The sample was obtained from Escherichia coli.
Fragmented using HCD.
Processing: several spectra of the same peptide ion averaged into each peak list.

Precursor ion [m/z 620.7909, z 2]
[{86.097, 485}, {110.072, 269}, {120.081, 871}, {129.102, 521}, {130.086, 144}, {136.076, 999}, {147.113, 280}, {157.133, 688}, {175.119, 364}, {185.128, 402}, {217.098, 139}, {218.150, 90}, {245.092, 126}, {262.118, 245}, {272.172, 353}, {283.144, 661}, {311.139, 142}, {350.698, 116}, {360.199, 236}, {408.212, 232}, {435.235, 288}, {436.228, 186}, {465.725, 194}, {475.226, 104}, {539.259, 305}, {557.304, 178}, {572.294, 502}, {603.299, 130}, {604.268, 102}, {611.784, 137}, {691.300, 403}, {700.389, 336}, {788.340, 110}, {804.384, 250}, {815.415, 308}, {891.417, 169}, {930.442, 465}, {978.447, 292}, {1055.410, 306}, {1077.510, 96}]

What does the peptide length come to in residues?
The peptide is 9 residues long.

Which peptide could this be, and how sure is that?
YFDN(+0.98)KHYPR
Estimated confidence: 0.99

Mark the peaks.
136.076 imm. Y
120.081 imm. F
283.144 a2
572.294 y4
930.442 y7
175.119 y1
272.172 y2
700.389 y5
815.415 y6
539.259 y8^2
435.235 y3
110.072 imm. H
408.212 y6^2
465.725 y7^2
311.139 b2
611.784 p-H2O^2
350.698 y5^2
788.340 b6-H2O
1077.510 y8

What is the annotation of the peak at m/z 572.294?
mz=572.294; ion=y4; description=the last 4 residues (HYPR), charge 1+

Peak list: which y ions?
y1, y2, y3, y4, y5, y6, y7 and y8.